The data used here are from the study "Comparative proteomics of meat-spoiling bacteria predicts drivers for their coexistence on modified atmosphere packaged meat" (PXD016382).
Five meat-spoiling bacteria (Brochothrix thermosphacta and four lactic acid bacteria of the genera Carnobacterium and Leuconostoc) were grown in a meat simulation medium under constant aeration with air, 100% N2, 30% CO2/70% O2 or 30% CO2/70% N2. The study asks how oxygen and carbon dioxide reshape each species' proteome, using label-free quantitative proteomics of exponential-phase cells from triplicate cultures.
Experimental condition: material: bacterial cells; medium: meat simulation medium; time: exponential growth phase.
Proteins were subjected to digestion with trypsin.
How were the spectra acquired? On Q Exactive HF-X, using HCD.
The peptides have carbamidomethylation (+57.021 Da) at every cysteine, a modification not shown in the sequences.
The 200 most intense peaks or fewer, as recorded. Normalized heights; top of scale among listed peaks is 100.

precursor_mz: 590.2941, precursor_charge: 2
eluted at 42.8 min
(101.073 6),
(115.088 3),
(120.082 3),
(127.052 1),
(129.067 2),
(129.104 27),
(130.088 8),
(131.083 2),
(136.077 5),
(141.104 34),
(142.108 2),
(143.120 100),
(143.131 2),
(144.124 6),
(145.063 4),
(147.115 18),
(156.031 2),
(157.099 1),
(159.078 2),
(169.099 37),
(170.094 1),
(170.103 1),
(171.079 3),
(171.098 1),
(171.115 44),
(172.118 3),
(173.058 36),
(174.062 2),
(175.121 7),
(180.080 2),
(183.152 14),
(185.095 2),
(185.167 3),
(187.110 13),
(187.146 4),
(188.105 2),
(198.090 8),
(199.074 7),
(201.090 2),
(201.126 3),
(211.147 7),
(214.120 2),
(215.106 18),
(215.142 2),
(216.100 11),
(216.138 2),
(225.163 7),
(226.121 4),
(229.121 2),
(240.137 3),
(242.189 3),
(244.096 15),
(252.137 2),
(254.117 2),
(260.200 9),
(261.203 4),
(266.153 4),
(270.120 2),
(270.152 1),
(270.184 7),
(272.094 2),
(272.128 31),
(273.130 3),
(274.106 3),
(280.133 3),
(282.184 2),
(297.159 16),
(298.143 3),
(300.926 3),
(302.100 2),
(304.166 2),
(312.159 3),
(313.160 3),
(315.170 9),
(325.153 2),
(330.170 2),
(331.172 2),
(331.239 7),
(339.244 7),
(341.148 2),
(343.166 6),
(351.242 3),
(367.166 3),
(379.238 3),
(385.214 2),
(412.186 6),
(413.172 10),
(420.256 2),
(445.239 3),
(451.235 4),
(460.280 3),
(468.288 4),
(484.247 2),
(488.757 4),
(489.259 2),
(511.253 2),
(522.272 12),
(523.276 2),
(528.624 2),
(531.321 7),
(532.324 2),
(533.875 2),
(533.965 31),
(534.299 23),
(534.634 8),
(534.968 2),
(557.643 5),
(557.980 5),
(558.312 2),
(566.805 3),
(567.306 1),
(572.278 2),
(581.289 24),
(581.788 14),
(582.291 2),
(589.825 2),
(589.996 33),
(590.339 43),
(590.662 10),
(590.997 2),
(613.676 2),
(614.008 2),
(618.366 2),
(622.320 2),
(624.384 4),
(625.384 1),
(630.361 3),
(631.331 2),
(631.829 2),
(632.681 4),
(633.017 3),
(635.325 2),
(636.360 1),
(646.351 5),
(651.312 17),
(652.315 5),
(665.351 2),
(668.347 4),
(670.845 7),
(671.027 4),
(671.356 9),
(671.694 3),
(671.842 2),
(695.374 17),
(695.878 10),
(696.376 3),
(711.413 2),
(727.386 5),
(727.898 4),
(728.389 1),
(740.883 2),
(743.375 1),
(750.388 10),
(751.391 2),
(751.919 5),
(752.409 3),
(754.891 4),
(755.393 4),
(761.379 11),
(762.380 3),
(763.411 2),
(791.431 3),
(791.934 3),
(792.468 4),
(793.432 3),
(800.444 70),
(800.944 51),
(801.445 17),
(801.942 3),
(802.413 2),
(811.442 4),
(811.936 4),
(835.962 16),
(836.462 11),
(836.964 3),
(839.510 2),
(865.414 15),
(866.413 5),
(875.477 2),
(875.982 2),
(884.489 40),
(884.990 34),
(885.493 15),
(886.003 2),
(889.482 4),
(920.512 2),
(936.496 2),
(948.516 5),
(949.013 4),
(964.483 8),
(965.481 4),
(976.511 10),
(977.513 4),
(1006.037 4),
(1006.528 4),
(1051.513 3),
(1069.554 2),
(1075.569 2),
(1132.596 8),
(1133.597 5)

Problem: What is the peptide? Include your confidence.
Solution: QSVDVEAFER - very high

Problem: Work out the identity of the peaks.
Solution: [(101.073, "a1"), (120.082, "F immonium"), (175.121, "y1"), (188.105, "a2"), (198.090, "b2-18"), (199.074, "b2-17"), (216.100, "b2"), (297.159, "b3-18"), (298.143, "b3-17"), (304.166, "y2"), (315.170, "b3"), (412.186, "b4-18"), (413.172, "b4-17"), (451.235, "y3"), (511.253, "b5-18"), (522.272, "y4"), (523.276, "y4 M+1"), (581.289, "precursor-18^2+"), (581.788, "precursor-18^2+ M+1"), (582.291, "precursor-18^2+ M+2"), (651.312, "y5"), (652.315, "y5 M+1"), (750.388, "y6"), (751.391, "y6 M+1"), (865.414, "y7"), (866.413, "y7 M+1"), (964.483, "y8"), (965.481, "y8 M+1"), (1051.513, "y9")]

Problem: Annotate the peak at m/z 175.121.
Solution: m/z 175.121 is labelled y1, which refers to the last residue (R), charge 1+.

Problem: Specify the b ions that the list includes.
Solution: b2 and b3.

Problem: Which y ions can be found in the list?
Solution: y1, y2, y3, y4, y5, y6, y7, y8 and y9.